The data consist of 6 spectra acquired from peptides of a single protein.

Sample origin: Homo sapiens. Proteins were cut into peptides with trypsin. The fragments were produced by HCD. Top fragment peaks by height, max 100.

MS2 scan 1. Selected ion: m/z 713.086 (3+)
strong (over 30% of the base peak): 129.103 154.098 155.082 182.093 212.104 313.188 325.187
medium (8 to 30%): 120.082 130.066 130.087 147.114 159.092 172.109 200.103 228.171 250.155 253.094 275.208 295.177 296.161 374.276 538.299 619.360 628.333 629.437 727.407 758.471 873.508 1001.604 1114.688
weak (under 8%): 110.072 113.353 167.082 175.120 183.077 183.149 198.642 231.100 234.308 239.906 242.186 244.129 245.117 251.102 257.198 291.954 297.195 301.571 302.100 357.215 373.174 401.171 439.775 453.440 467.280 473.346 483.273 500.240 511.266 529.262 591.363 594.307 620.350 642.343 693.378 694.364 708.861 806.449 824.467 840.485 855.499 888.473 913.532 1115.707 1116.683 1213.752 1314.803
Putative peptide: QALPNIWTVLKDEGVVVKK 99%
Peak annotations: y1-H2O+ at 129.103; y1-NH3+ at 130.087; y1+ at 147.114; immonium W at 159.092; a2+ at 172.109; b2-H2O+ at 182.093; b2-NH3+ at 183.077; b2+ at 200.103; internal PN at 212.104; internal VK at 228.171; internal LK at 242.186; internal KD at 244.129; y2-H2O+ at 257.198; y2+ at 275.208; b3-H2O+ at 295.177; b3-NH3+ at 296.161; internal DEG at 302.100; b3+ at 313.188; internal LPN at 325.187; internal LKD at 357.215; internal KDE at 373.174; y3+ at 374.276; y4+ at 473.346; internal PNIW at 511.266; b6-H2O+ at 619.360; y6+ at 629.437; y7+ at 758.471; y8-H2O+ at 855.499; y8+ at 873.508; y9+ at 1001.604; y10+ at 1114.688; y11+ at 1213.752; y12+ at 1314.803

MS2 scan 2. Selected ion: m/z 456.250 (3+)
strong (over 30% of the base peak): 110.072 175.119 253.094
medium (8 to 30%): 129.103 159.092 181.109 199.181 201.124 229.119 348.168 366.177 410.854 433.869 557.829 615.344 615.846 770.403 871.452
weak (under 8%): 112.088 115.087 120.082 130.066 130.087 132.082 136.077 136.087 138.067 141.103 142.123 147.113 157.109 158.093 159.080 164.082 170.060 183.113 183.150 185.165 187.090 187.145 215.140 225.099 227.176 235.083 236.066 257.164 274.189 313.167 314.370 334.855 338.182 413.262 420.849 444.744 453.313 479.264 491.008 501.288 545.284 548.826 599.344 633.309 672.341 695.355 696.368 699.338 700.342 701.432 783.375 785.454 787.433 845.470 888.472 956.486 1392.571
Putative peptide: HDILTGNWRVR 99%
Peak annotations: immonium H at 110.072; immonium R-NH3 at 112.088; y1-H2O+ at 157.109; y1-NH3+ at 158.093; immonium W at 159.092; y1+ at 175.119; internal LT-CO at 187.145; internal IL-CO at 199.181; internal DI-CO at 201.124; internal LT at 215.140; a2+ at 225.099; internal IL at 227.176; internal DI at 229.119; b2-H2O+ at 235.083; b2+ at 253.094; y2-NH3+ at 257.164; y2+ at 274.189; a3+ at 338.182; b3-H2O+ at 348.168; b3+ at 366.177; y3-NH3+ at 413.262; y7++ at 444.744; b4+ at 479.264; y8++ at 501.288; y9-H2O++ at 548.826; y9++ at 557.829; y4-NH3+ at 599.344; y10++ at 615.344; y10++ isotope at 615.846; y6-NH3+ at 770.403; y6+ at 787.433; y7-NH3+ at 871.452; y7+ at 888.472

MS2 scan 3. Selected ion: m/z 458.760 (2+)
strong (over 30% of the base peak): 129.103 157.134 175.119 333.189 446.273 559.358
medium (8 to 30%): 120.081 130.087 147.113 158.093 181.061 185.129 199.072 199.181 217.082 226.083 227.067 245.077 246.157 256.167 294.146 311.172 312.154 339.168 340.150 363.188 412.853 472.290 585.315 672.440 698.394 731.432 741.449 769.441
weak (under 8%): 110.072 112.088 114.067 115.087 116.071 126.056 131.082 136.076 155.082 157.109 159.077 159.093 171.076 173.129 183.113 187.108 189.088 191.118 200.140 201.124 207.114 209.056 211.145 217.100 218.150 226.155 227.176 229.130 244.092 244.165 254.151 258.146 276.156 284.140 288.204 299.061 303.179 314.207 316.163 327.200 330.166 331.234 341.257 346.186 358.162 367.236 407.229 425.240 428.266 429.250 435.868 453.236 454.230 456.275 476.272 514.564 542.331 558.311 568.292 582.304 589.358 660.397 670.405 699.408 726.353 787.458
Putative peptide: EN[Deamidated]ILLSAR 99%
Peak annotations: immonium R-NH3 at 112.088; internal SA-CO at 131.082; y1-H2O+ at 157.109; y1-NH3+ at 158.093; internal SA at 159.077; internal LS-CO at 173.129; y1+ at 175.119; internal LS-H2O at 183.113; internal IL-CO at 199.181; internal LS at 201.124; a2+ at 217.082; b2-H2O+ at 227.067; internal IL at 227.176; y2-NH3+ at 229.130; b2+ at 245.077; y2+ at 246.157; internal LLS at 314.207; y3-NH3+ at 316.163; a3+ at 330.166; y3+ at 333.189; b3-H2O+ at 340.150; b3+ at 358.162; y4-H2O+ at 428.266; y4-NH3+ at 429.250; y4+ at 446.273; b4-H2O+ at 453.236; y5-NH3+ at 542.331; y5+ at 559.358; y6+ at 672.440

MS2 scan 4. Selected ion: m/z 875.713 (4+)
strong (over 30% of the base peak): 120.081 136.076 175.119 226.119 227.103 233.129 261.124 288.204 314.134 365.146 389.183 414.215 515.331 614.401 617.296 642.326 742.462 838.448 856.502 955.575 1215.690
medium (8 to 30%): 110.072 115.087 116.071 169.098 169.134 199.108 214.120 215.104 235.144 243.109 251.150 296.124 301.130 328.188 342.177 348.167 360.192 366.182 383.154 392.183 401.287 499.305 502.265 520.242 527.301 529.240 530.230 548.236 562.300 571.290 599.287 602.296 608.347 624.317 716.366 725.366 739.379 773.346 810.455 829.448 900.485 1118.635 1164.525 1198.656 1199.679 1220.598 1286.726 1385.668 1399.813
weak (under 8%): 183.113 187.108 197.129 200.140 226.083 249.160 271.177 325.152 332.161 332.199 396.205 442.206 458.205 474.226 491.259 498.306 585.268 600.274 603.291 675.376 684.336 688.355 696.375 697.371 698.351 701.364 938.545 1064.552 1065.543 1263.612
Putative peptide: IYHIDPVPESSFPQYLDVLAPYVNQVNLIR 99%
Peak annotations: immonium H at 110.072; immonium F at 120.081; immonium Y at 136.076; internal AP at 169.098; internal PV-CO at 169.134; y1+ at 175.119; internal DV-CO at 187.108; internal PV at 197.129; internal PE-CO at 199.108; internal VN at 214.120; internal DV at 215.104; internal PQ at 226.119; internal PE at 227.103; internal PY-CO at 233.129; internal NQ at 243.109; a2+ at 249.160; internal HI at 251.150; internal PY at 261.124; y2-NH3+ at 271.177; y2+ at 288.204; internal PES-H2O at 296.124; internal YH at 301.130; internal PES at 314.134; internal LDV at 328.188; internal SFP at 332.161; internal VNQ at 342.177; internal PYV at 360.192; internal PQY at 389.183; internal YLD at 392.183; b3-H2O+ at 396.205; y3+ at 401.287; b3+ at 414.215; y4-NH3+ at 498.306; a4+ at 499.305; internal PQYL at 502.265; y4+ at 515.331; internal QYLD at 520.242; b4+ at 527.301; internal YHID at 529.240; internal PESSF at 548.236; internal PYVNQ at 602.296; y10++ at 608.347; y5+ at 614.401; internal PQYLD at 617.296; b5-H2O+ at 624.317; b5+ at 642.326; b12-H2O++ at 684.336; internal PYVNQV at 701.364; internal PQYLDV at 716.366; b6+ at 739.379; y6+ at 742.462; a7+ at 810.455; b7+ at 838.448; y7+ at 856.502; y8-NH3+ at 938.545; y8+ at 955.575; b9+ at 1064.552; y9+ at 1118.635; y10-NH3+ at 1198.656; y10+ at 1215.690; b11-H2O+ at 1220.598; y11+ at 1286.726; b12+ at 1385.668; y12+ at 1399.813

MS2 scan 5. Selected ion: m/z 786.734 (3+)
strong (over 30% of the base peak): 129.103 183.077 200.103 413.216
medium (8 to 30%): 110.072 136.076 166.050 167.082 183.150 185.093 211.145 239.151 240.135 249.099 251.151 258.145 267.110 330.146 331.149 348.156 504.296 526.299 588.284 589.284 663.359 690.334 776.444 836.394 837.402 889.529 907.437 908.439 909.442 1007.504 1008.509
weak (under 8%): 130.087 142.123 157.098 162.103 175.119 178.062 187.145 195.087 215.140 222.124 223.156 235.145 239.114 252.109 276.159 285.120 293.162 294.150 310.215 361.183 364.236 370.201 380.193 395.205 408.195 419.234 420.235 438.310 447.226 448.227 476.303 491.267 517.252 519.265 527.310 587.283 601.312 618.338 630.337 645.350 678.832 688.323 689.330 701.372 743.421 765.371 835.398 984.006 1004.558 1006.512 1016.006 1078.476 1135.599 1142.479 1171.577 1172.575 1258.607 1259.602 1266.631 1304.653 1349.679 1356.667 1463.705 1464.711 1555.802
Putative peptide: AQKPLVGHNM[Oxidation]MMDLLHLHEK 90%; AQKPLVGHNMM[Oxidation]MDLLHLHEK 10%
The doubt is over which residue is modified.
Peak annotations under the best match: immonium H at 110.072; y1-H2O+ at 129.103; y1-NH3+ at 130.087; b2-NH3+ at 183.077; b2+ at 200.103; y2-H2O+ at 258.145; y2+ at 276.159; internal PLV at 310.215; internal LLH at 364.236; internal LHE at 380.193; y3-H2O+ at 395.205; y3+ at 413.216; internal KPLV at 438.310; internal PLVGH at 504.296; internal HLHE at 517.252; y4+ at 526.299; internal PLVGHN at 618.338; y5-H2O+ at 645.350; y5+ at 663.359; y6+ at 776.444; y7+ at 889.529; b16-NH3++ at 908.439; y17-CH4SO++ at 984.006; y8+ at 1004.558; y17++ at 1016.006; y9+ at 1135.599; y10+ at 1266.631; y11-CH4SO+ at 1349.679

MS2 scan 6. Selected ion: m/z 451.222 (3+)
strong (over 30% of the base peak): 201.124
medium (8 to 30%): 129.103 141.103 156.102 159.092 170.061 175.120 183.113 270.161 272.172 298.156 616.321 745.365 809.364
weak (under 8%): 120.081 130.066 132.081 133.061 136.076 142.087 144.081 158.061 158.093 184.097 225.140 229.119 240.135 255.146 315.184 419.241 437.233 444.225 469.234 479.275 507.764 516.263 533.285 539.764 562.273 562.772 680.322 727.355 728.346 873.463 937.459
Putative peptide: DIWKEM[Oxidation]NFPR 99%
Peak annotations: immonium F at 120.081; y1-NH3+ at 158.093; immonium W at 159.092; y1+ at 175.120; a2+ at 201.124; b2+ at 229.119; y2-NH3+ at 255.146; y2+ at 272.172; internal WK at 315.184; y3+ at 419.241; y7-CH4SO++ at 437.233; internal WKE at 444.225; y7++ at 469.234; y4-NH3+ at 516.263; y4+ at 533.285; y8++ at 562.273; y8++ isotope at 562.772; y5-CH4SO+ at 616.321; y5+ at 680.322; y6-CH4SO+ at 745.365; y6+ at 809.364; y7-CH4SO+ at 873.463; y7+ at 937.459

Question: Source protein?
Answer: Poly(A)-specific ribonuclease PNLDC1 (PNLDC1, Q8NA58).

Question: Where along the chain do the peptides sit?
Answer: HDILTGNWRVR (132-142), QALPNIWTVLKDEGVVVKK (189-207), ENILLSAR (229-236), AQKPLVGHNMMMDLLHLHEK (248-267), DIWKEMNFPR (299-308), IYHIDPVPESSFPQYLDVLAPYVNQVNLIR (373-402).

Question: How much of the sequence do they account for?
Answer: 98 of 520 residues (19%).